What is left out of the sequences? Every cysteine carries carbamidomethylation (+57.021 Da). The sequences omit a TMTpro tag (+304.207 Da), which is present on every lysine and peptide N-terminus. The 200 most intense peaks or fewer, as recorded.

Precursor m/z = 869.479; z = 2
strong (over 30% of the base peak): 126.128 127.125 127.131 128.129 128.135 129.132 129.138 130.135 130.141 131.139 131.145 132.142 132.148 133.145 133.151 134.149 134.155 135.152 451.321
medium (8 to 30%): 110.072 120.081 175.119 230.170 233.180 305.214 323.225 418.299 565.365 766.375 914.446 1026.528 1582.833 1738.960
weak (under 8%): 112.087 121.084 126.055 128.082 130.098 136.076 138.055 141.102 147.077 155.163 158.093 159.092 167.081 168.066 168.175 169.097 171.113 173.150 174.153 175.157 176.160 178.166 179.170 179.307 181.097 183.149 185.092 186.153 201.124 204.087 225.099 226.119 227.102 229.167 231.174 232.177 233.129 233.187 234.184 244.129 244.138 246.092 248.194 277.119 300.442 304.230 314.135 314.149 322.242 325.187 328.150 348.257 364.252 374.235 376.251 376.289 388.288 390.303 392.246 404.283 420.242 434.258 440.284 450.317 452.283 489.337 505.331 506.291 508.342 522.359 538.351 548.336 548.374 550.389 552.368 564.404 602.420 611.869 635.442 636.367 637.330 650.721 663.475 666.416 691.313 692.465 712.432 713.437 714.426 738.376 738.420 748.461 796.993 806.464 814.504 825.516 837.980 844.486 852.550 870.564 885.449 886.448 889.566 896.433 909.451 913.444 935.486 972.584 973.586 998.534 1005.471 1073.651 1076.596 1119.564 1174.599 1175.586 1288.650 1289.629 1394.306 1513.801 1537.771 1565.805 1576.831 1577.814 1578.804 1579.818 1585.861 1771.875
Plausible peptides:
* SNMEFLFNK	99%
Modifications: only the fixed ones
Chemical formula: C67[13C]14H126N14[15N]4O21S
Calculated mass: 1736.9417 Da
Share of listed intensity explained: 84%
Bond coverage: 8 of 8
Source protein: Dolichyl-diphosphooligosaccharide--protein glycosyltransferase subunit MAGT1 (MAGT1, Q9H0U3)
Residues: 208-216
Organism: Homo sapiens
Order not fixed by the main ion series: none
Assigned peaks:
- reporter ion, 127.13
- reporter ion, 128.13
- reporter ion, 132.14
- reporter ion, 132.15
- reporter ion, 128.14
- reporter ion, 129.13
- reporter ion, 130.14
- reporter ion, 126.13
- reporter ion, 131.14
- reporter ion, 133.15
- reporter ion, 131.15
- reporter ion, 134.16
- reporter ion, 130.14
- reporter ion, 134.15
- reporter ion, 133.15
- reporter ion, 129.14
- reporter ion, 127.13
- reporter ion, 135.15
- y1, 451.32
- whole tag, 305.21
- b4, 766.38
- b6, 1026.53
- y2, 565.37
- imm(F), 120.08
- b5, 913.44
- b1, 392.25
- y4, 825.52
- b2, 506.29
- y3, 712.43
- b3, 637.33
- a4, 738.38
- y5, 972.58
- a5, 885.45
- a6, 998.53
- a1, 364.25
- imm(F) iso1, 121.08
- y2-NH3, 548.34

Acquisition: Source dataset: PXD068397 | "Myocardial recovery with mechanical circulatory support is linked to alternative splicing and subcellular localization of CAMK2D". The sample originates from Homo sapiens. The proteins were cleaved with trypsin. Source instrument: Q Exactive HF-X. Multiply charged fragments may be listed at their singly charged m/z, since the data were charge-deconvoluted.